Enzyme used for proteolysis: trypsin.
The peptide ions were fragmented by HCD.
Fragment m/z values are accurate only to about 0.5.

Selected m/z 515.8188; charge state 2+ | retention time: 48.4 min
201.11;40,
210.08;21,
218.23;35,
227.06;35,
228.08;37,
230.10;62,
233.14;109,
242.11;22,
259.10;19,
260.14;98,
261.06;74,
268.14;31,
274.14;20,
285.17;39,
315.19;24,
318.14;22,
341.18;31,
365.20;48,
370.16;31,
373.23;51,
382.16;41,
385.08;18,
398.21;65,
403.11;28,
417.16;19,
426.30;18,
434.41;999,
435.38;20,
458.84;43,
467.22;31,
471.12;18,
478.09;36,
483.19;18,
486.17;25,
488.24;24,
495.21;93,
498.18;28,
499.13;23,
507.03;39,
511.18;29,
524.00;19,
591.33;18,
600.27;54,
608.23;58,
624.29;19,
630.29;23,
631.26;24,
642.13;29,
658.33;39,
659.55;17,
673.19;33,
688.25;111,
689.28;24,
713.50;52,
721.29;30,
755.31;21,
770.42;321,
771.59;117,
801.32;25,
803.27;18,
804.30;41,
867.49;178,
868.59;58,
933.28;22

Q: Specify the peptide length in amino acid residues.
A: It has 9 residues.

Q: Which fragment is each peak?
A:
- 260.14: y2 +LK
- 373.23: y3 +I
- 600.27: y5 +NI
- 713.50: y6 +L
- 770.42: y7 +G
- 867.49: y8 +P
- 434.41: y8++
- 318.14: b3 +YPG
- 658.33: b6 +LNI
- 242.11: y2-H2O
- 233.14: a2
- 630.29: a6
- 771.59: y7 isotope
- 868.59: y8 isotope

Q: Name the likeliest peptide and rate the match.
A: YPGLNIILK [0.99]

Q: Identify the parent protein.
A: Adenosine 5'-phosphosulfate reductase 1 (cysH, P94498), residues 87 to 95.

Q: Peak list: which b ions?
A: b3 and b6.

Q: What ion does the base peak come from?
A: The ion y8++ gives the peak at m/z 434.41; it corresponds to the last 8 residues (PGLNIILK), charge 2+.

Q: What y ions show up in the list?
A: y2, y3, y5, y6, y7 and y8.